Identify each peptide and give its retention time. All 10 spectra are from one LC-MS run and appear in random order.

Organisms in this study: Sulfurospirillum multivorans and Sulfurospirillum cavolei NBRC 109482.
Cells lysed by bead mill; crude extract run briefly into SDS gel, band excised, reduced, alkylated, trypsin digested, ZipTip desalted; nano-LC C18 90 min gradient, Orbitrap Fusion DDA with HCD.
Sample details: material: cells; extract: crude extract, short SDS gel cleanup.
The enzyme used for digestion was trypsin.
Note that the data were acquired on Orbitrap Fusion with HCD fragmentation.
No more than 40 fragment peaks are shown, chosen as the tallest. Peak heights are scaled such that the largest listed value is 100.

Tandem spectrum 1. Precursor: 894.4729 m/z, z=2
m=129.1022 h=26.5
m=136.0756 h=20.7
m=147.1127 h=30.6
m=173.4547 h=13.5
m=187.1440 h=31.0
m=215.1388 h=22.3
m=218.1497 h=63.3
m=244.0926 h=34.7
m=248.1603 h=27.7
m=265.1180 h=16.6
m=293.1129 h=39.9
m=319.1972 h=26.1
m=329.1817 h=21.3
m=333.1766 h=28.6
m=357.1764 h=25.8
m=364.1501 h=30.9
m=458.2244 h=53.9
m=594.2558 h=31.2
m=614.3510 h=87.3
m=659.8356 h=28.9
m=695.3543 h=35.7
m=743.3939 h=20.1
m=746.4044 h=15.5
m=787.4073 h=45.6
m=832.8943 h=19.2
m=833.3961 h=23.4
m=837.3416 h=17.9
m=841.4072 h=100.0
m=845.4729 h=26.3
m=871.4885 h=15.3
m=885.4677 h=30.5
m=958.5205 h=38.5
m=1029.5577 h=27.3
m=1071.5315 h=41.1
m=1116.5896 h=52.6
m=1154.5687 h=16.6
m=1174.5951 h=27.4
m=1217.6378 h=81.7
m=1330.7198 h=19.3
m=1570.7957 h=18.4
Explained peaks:
129.1022	y(1)-H2O
147.1127	y(1)
187.1440	a(2)
215.1388	b(2)
218.1497	y(2)
244.0926	int. NE
329.1817	b(3)
333.1766	y(3)
357.1764	int. LNE
458.2244	b(4)
614.3510	y(6)
743.3939	y(7)
787.4073	y(15)^2+
871.4885	y(8)
885.4677	parent-H2O^2+
958.5205	y(9)
1029.5577	y(10)
1116.5896	y(11)
1174.5951	b(11)
1217.6378	y(12)
1330.7198	y(13)
1570.7957	b(15)
Proposed sequence: TLNELTSASKEPALDAK (99%)
RT: 38.1 min

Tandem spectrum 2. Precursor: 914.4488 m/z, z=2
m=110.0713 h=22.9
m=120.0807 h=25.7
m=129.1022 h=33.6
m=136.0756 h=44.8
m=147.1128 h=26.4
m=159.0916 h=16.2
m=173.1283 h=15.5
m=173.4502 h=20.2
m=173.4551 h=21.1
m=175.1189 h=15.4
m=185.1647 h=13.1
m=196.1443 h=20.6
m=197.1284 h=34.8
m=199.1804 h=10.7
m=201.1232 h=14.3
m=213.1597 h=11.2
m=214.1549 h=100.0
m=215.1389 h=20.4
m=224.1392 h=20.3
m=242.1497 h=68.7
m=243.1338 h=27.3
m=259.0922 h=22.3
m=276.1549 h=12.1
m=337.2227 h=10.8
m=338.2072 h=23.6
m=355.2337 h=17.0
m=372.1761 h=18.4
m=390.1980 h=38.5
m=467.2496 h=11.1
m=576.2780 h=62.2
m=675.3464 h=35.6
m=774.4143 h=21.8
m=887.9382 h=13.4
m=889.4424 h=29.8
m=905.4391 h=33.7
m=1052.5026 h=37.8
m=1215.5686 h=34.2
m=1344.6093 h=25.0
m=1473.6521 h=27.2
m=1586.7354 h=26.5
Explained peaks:
129.1022	y(1)-H2O
136.0756	Y immonium
147.1128	y(1)
159.0916	W immonium
214.1549	a(2)
215.1389	int. IE-CO
224.1392	b(2)-H2O
242.1497	b(2)
243.1338	int. IE
259.0922	int. EE
276.1549	y(2)
337.2227	b(3)-H2O
338.2072	b(3)-NH3
355.2337	b(3)
372.1761	int. IEE
390.1980	y(3)
467.2496	b(4)-NH3
576.2780	y(4)
675.3464	y(5)
774.4143	y(6)
889.4424	y(7)
905.4391	parent-H2O^2+
1052.5026	y(8)
1215.5686	y(9)
1344.6093	y(10)
1473.6521	y(11)
1586.7354	y(12)
Proposed sequence: QIIEEYYDVVWNEK (99%)
RT: 70.1 min

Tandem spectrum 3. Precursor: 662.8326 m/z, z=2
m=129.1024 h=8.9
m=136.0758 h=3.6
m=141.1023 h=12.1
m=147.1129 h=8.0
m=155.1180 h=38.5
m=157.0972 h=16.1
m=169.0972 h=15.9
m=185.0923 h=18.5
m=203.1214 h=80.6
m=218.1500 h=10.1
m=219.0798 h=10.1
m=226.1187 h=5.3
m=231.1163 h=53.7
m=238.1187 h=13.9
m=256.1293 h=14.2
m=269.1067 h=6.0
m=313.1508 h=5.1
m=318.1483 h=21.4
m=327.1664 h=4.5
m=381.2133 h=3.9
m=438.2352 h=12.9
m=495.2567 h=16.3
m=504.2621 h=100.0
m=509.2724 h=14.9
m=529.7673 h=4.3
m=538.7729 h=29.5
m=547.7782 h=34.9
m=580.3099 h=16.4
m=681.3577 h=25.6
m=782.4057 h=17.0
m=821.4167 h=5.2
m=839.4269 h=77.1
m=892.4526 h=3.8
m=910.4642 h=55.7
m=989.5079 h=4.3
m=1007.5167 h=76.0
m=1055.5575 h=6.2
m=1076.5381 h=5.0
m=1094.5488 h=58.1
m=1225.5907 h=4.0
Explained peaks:
129.1024	y(1)-H2O
136.0758	Y immonium
141.1023	int. PA-CO
147.1129	y(1)
157.0972	int. SP-CO
169.0972	int. PA
185.0923	int. SP
203.1214	a(2)
218.1500	y(2)
219.0798	int. MS
226.1187	int. PAG
231.1163	b(2)
238.1187	int. SPA-H2O
256.1293	int. SPA
313.1508	int. SPAG
318.1483	b(3)
327.1664	int. PAGT
381.2133	y(3)
438.2352	y(4)
495.2567	y(11)-H2O^2+
504.2621	y(11)^2+
509.2724	y(5)
538.7729	y(12)-H2O^2+
547.7782	y(12)^2+
580.3099	y(6)
681.3577	y(7)
782.4057	y(8)
821.4167	y(9)-H2O
839.4269	y(9)
892.4526	y(10)-H2O
910.4642	y(10)
989.5079	y(11)-H2O
1007.5167	y(11)
1076.5381	y(12)-H2O
1094.5488	y(12)
1225.5907	y(13)
Proposed sequence: VMSPAGTTAAGYAK (99%)
RT: 29.7 min

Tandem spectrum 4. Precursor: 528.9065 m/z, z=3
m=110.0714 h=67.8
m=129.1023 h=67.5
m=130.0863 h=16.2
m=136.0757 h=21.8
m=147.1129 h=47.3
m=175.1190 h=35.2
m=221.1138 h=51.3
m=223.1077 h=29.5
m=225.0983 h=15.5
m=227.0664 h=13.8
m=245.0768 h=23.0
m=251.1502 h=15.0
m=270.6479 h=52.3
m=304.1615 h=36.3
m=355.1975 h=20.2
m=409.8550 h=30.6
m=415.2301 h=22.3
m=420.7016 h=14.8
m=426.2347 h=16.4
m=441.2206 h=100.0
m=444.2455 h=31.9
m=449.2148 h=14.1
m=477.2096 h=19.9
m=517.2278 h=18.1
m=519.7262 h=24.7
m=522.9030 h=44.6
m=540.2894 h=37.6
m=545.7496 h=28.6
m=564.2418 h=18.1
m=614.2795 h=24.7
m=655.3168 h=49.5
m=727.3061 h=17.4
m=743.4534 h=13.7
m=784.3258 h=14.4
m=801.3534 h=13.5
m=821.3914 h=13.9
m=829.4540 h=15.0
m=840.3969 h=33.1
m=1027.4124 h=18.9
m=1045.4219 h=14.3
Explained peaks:
110.0714	H immonium
136.0757	Y immonium
175.1190	y(1)
221.1138	y(3)^2+
225.0983	int. HS
227.0664	b(2)-H2O
245.0768	b(2)
251.1502	int. LH
270.6479	y(4)^2+
304.1615	y(2)
409.8550	y(10)^3+
420.7016	y(7)^2+
441.2206	y(3)
477.2096	b(4)-H2O
522.9030	parent-H2O^3+
540.2894	y(4)
545.7496	y(9)^2+
564.2418	b(5)-H2O
614.2795	y(10)^2+
655.3168	y(5)
727.3061	b(6)-H2O
784.3258	b(7)-H2O
840.3969	y(7)
1027.4124	b(9)-H2O
1045.4219	b(9)
Proposed sequence: EDLHSYGQDVHER (99%)
RT: 23.6 min

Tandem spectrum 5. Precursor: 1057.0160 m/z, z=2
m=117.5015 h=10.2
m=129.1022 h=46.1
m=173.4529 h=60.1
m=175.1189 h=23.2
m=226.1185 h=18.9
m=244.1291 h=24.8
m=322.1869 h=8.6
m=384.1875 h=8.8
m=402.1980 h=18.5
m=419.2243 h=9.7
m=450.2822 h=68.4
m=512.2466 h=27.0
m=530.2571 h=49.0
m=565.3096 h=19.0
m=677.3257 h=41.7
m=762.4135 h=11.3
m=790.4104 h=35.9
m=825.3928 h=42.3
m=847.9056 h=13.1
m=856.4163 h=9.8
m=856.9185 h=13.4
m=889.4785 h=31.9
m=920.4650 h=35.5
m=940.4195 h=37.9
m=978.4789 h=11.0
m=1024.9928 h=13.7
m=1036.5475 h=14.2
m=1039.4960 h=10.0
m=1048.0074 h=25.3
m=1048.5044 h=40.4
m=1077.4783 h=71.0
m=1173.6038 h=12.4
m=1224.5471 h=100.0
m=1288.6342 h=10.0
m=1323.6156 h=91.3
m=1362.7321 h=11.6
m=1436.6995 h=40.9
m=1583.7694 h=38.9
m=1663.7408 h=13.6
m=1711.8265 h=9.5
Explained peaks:
175.1189	y(1)
244.1291	int. DK
322.1869	y(2)
384.1875	b(4)-H2O
402.1980	b(4)
450.2822	y(3)
512.2466	b(5)-H2O
530.2571	b(5)
565.3096	y(4)
677.3257	b(6)
762.4135	a(7)
790.4104	b(7)
825.3928	y(6)
847.9056	y(13)-NH3^2+
856.4163	y(13)^2+
856.9185	y(13)^2+ iso1
889.4785	b(8)
920.4650	y(14)^2+
940.4195	y(7)
1036.5475	b(9)
1048.0074	parent-H2O^2+
1048.5044	parent-NH3^2+
1077.4783	y(8)
1173.6038	b(10)
1224.5471	y(9)
1288.6342	b(11)
1323.6156	y(10)
1436.6995	y(11)
1583.7694	y(12)
1663.7408	b(14)
1711.8265	y(13)
Proposed sequence: ASDKQFIVFHDMEDKFR (99%)
RT: 54.8 min

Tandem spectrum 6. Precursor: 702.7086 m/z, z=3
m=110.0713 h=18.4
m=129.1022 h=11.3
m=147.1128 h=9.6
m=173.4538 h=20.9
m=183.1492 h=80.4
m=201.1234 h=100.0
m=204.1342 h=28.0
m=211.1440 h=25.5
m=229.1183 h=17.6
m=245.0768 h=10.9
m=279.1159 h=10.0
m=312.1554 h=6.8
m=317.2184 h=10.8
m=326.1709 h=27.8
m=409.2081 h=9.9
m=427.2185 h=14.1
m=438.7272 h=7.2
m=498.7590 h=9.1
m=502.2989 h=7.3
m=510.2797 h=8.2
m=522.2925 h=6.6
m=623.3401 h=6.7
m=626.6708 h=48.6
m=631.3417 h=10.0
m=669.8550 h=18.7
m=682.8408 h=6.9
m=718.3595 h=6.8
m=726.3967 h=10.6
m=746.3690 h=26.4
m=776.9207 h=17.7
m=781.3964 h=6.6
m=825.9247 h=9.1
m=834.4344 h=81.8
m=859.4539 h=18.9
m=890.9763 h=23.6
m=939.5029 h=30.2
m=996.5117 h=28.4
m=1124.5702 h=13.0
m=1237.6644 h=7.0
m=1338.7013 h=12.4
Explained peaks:
110.0713	H immonium
129.1022	y(1)-H2O
147.1128	y(1)
183.1492	int. IP-CO
201.1234	a(2)
204.1342	y(2)
211.1440	int. IP
229.1183	b(2)
245.0768	int. DE
317.2184	y(3)
326.1709	b(3)
427.2185	int. PIDT
498.7590	y(9)^2+
502.2989	y(5)
626.6708	y(17)^3+
631.3417	y(6)
669.8550	y(12)^2+
726.3967	y(13)^2+
746.3690	y(7)
776.9207	y(14)^2+
825.9247	y(15)-NH3^2+
834.4344	y(15)^2+
859.4539	y(8)
890.9763	y(16)^2+
939.5029	y(17)^2+
996.5117	y(9)
1124.5702	y(10)
1237.6644	y(11)
1338.7013	y(12)
Proposed sequence: DIPIDTITLQHIDEANIGK (99%)
RT: 66.3 min

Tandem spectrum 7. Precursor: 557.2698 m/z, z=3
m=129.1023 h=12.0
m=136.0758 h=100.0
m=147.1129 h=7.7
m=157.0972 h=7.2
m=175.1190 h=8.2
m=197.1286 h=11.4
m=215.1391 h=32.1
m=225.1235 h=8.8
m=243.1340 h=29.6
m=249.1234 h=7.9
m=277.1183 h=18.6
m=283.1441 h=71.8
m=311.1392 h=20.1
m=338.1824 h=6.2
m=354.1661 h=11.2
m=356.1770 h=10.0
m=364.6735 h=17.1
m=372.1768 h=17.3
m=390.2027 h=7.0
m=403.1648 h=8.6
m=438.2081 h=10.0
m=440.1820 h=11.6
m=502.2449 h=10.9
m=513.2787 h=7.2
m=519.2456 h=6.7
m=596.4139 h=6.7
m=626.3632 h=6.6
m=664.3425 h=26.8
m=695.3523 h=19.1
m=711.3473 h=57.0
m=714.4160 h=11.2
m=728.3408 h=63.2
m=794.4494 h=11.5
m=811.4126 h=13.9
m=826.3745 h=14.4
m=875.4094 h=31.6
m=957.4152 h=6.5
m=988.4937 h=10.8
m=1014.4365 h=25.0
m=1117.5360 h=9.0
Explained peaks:
129.1023	y(1)-H2O
136.0758	Y immonium
147.1129	y(1)
215.1391	int. EI-CO
225.1235	int. EI-H2O
243.1340	int. EI
277.1183	y(2)-NH3
283.1441	a(2)
311.1392	b(2)
354.1661	int. EIE-H2O
364.6735	y(6)^2+
372.1768	int. EIE
390.2027	int. FEI
438.2081	y(7)^2+
440.1820	b(3)
502.2449	y(4)
519.2456	int. FEIE
664.3425	y(6)-CH4SO
728.3408	y(6)
811.4126	y(7)-CH4SO
875.4094	y(7)
988.4937	y(8)
1117.5360	y(9)
Proposed sequence: YFEIEIFPEHAM[Oxidation]K (99%)
RT: 59.6 min

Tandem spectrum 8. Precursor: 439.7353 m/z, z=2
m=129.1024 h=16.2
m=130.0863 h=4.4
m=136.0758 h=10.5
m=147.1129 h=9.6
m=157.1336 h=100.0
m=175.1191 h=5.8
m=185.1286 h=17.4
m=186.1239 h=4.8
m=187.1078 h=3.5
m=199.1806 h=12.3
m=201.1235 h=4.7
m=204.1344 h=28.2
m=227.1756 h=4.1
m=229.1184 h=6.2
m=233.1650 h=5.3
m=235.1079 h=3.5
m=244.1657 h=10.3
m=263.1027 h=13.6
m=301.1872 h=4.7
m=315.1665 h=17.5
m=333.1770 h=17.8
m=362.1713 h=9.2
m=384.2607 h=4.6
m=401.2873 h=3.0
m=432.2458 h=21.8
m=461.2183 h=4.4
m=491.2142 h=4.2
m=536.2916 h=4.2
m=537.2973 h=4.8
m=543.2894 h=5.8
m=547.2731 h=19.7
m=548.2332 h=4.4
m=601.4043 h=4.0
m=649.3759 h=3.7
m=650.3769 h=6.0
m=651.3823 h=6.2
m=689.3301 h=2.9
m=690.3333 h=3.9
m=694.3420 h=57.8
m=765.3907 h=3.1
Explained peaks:
129.1024	y(1)-H2O
130.0863	y(1)-NH3
147.1129	y(1)
157.1336	a(2)
185.1286	b(2)
186.1239	y(2)-H2O
187.1078	y(2)-NH3
201.1235	int. VE-CO
204.1344	y(2)
229.1184	int. VE
235.1079	int. FD-CO
263.1027	int. FD
315.1665	y(3)-H2O
333.1770	y(3)
362.1713	int. FDV
432.2458	y(4)
491.2142	int. FDVE
547.2731	y(5)
694.3420	y(6)
Proposed sequence: AIFDVEGK (99%)
RT: 39.4 min

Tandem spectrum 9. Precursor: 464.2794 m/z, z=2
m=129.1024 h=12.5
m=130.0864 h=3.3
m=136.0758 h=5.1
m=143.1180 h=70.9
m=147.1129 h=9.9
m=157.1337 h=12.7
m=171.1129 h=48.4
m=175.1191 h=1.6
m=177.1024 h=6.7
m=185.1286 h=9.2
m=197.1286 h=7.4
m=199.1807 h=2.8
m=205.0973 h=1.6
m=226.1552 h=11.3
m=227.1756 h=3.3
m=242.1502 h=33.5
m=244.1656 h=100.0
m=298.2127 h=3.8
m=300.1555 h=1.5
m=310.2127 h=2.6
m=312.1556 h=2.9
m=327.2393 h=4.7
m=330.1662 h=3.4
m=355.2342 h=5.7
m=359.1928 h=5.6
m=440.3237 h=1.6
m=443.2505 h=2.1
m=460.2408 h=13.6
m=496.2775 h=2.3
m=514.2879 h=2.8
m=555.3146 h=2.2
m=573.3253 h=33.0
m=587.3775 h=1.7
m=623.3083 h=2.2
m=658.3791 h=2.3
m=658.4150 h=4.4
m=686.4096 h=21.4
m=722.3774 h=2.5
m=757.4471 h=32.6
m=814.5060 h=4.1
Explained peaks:
129.1024	y(1)-H2O
130.0864	y(1)-NH3
143.1180	a(2)
147.1129	y(1)
157.1337	int. LA-CO
171.1129	b(2)
185.1286	int. LA
199.1807	int. LL-CO
226.1552	y(2)-H2O
227.1756	int. LL
242.1502	b(3)
244.1656	y(2)
298.2127	int. LAL
312.1556	int. LTD-H2O
327.2393	a(4)
330.1662	int. LTD
355.2342	b(4)
359.1928	y(3)
443.2505	int. LLTD
460.2408	y(4)
555.3146	y(5)-H2O
573.3253	y(5)
686.4096	y(6)
757.4471	y(7)
Proposed sequence: GLALLTDPK (99%)
RT: 43.9 min

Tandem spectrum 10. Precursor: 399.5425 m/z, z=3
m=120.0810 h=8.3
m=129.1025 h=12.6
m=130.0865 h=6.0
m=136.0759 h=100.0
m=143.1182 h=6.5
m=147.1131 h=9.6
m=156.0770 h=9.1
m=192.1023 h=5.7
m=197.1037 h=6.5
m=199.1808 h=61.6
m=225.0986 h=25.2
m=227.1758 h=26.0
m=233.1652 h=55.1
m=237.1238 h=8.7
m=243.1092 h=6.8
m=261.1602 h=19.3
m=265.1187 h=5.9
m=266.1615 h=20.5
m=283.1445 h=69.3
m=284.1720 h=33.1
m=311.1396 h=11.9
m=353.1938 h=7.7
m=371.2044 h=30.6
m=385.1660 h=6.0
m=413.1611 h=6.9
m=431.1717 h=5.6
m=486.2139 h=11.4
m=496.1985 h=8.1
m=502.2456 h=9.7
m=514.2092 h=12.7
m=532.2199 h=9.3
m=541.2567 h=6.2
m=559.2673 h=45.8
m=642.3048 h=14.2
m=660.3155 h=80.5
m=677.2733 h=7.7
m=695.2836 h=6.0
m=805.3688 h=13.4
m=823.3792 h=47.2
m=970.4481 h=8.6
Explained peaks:
120.0810	F immonium
129.1025	y(1)-H2O
130.0865	y(1)-NH3
136.0759	Y immonium
147.1131	y(1)
197.1037	int. SH-CO
199.1808	a(2)
225.0986	int. SH
227.1758	b(2)
233.1652	int. LF-CO
237.1238	int. YT-CO
261.1602	int. LF
265.1187	int. YT
266.1615	y(2)-H2O
283.1445	int. FY-CO
284.1720	y(2)
311.1396	int. FY
353.1938	y(3)-H2O
371.2044	y(3)
413.1611	int. GMSH
502.2456	y(4)
541.2567	y(5)-H2O
559.2673	y(5)
642.3048	y(6)-H2O
660.3155	y(6)
805.3688	y(7)-H2O
823.3792	y(7)
970.4481	y(8)
Proposed sequence: ILFYTGMSHK (99%)
RT: 41.4 min